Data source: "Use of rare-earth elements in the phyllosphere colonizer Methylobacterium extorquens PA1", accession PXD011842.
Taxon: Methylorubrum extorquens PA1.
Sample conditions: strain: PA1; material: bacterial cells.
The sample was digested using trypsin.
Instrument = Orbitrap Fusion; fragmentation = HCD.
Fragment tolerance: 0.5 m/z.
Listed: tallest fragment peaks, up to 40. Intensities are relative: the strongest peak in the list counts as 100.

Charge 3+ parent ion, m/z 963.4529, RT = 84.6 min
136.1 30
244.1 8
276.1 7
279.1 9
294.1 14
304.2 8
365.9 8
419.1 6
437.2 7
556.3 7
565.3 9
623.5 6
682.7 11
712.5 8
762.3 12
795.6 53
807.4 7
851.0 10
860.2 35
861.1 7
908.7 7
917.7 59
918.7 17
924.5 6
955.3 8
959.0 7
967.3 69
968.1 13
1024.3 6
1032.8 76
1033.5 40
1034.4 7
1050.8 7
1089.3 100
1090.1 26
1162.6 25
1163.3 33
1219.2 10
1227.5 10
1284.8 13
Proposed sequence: ASYDQFLMVDEPEGGRADEGLQSVFK (confidence 0.90)
Theoretical neutral mass: 2887.3334 Da | Error: +1.2 ppm | Matched intensity: 66% | Bond coverage: 9 of 25 | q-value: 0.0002 | From protein: DNA-directed RNA polymerase subunit beta (rpoB, A9W8N8) | Protein positions: 33-58 | Protein's organism: Methylorubrum extorquens
Peak identities: y13++ = 682.7 | y15++ = 795.6 | y16++ = 860.2 | y17++ = 917.7 | y18++ = 967.3 | y19++ = 1032.8 | y20++ = 1089.3 | y21++ = 1162.6 | b4+ = 437.2 | b5+ = 565.3 | b6+ = 712.5 | y2-H2O+ = 276.1 | b3-H2O+ = 304.2 | b4-H2O+ = 419.1 | b7-H2O+ = 807.4 | y2+ or a3+ = 294.1 | y16-H2O++ or y23-NH3+++ = 851.0 | imm(Y) = 136.1